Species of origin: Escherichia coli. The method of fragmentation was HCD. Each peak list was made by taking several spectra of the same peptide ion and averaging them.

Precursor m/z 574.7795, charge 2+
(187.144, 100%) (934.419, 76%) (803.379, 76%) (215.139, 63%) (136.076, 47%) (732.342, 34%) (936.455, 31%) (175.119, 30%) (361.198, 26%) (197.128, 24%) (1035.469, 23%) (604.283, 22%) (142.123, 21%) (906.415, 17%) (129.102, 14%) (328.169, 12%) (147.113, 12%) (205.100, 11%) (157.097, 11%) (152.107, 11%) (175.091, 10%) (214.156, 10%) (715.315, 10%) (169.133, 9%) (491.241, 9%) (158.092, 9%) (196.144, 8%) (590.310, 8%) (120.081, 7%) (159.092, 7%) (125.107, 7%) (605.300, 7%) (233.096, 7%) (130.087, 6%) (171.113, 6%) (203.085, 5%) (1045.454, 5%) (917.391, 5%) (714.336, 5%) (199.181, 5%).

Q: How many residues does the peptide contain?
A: A total of 9 residues.

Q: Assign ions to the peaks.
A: 175.12: y1, 361.20: y2, 604.28: y4, 732.34: y5, 803.38: y6, 934.42: y7, 1035.47: y8, 215.14: b2, 158.09: y1-NH3, 714.34: y5-H2O, 715.32: y5-NH3, 917.39: y7-NH3, 197.13: b2-H2O, 328.17: b3-H2O, 187.14: a2, 175.09: internal MA-CO, 203.09: internal MA, 205.10: internal TM-CO, 233.10: internal TM, 159.09: imm. W

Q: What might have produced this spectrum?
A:
  LTMAQNEWR: secure